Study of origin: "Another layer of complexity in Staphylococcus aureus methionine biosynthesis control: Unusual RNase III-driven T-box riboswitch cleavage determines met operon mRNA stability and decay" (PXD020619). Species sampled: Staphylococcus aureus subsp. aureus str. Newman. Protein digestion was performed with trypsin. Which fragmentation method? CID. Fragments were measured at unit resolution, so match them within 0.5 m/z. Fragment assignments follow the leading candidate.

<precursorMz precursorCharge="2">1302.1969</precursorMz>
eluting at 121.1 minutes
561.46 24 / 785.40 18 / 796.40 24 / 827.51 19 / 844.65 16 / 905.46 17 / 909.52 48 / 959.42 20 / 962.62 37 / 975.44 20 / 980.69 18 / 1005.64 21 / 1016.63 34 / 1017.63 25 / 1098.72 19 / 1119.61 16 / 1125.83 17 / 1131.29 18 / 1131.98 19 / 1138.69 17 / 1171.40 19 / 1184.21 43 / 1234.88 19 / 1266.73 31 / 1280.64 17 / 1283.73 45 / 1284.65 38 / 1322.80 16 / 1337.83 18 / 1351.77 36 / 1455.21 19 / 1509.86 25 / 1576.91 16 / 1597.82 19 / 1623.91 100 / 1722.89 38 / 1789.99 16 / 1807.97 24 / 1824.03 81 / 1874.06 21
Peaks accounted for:
796.40	y7
909.52	y8
962.62	b9-H2O
980.69	b9
1005.64	y9-NH3
1098.72	b21++
1119.61	y10-NH3
1125.83	y21-H2O++
1184.21	y22++
1322.80	b13-NH3
1351.77	y12
1509.86	y14
1623.91	y15
1722.89	y16
1789.99	b17-H2O
1807.97	b17
1824.03	y17
Call: VHVPYAITVNGTSQNILSSLTFNK 90%
Mods: none
Molecular formula: C117H187N31O36
Share of listed intensity explained: 53%
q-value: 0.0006
From protein: 65 kDa membrane protein (NWMN_1872, A6QIG2)
Protein positions: 49-72
Organism: Staphylococcus aureus
Observed mass: 2602.379 Da